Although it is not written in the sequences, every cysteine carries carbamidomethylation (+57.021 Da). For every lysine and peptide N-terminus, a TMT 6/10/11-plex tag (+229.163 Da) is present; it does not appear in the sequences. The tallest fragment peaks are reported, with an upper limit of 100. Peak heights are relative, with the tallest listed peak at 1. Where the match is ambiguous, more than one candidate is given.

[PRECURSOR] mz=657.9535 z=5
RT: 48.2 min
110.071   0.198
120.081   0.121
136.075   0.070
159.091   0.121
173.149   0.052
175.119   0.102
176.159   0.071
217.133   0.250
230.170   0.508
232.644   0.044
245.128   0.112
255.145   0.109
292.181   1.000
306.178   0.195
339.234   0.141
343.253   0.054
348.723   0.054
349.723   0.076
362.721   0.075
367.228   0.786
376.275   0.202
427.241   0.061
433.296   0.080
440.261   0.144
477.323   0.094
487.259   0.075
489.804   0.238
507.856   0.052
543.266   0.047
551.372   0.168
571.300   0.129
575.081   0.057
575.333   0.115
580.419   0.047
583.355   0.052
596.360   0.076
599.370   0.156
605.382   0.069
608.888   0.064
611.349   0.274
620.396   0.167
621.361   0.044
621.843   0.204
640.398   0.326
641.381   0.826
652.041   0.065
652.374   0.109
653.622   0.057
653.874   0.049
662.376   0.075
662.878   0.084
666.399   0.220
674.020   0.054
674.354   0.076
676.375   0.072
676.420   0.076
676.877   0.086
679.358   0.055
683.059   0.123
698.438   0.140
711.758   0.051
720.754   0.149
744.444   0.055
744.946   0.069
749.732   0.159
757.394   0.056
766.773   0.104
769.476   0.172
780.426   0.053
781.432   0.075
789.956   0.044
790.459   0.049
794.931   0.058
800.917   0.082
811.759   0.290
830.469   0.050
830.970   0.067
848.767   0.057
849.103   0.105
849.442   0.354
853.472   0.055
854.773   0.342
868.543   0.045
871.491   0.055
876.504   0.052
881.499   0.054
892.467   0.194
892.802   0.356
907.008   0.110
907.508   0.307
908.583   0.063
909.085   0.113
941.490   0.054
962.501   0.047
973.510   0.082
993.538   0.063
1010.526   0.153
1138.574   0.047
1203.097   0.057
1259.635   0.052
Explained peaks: 175.12 = y1 +R | 440.26 = y4 +PAP | 571.30 = y5 +M | 621.84 = y9^2+ | 679.36 = y10^2+ +D | 800.92 = y13^2+ +SGV | 849.44 = y14^2+ +P | 1010.53 = y17^2+ +PPQ | 674.02 = y17^3+ | 749.73 = y19^3+ +AR | 811.76 = y20^3+ +W | 854.77 = y21^3+ +E | 892.47 = y22^3+ +I | 941.49 = y23^3+ +F | 367.23 = b1 +H | 232.64 = b2^2+ +P | 611.35 = b3 +F | 306.18 = b3^2+ | 362.72 = b4^2+ +I | 853.47 = b5 +E | 427.24 = b5^2+ | 794.93 = b11^2+ | 255.15 = y2-NH3 | 339.23 = a1 | 583.36 = a3 | 543.27 = int EWAR | 110.07 = imm H | 120.08 = imm F | 159.09 = imm W | 230.17 = tag ion | 674.35 = y17^3+ isotope | 892.80 = y22^3+ isotope
Likeliest peptide: HPFIEWARPPQPSGVDKANEMPAPR, very strong
Calculated monoisotopic mass: 3284.7283 Da
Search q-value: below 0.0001
Order taken from the database: A7-R8, P9-Q11, S13-V15, K17-E20, P22-P24

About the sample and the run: Sample organism: Mus musculus. Experimental condition: strain: C57BL/6N; sex: male and female mixed in TMT set. Protease for the digest: trypsin. Acquisition details: instrument Orbitrap Exploris 240, fragmentation HCD.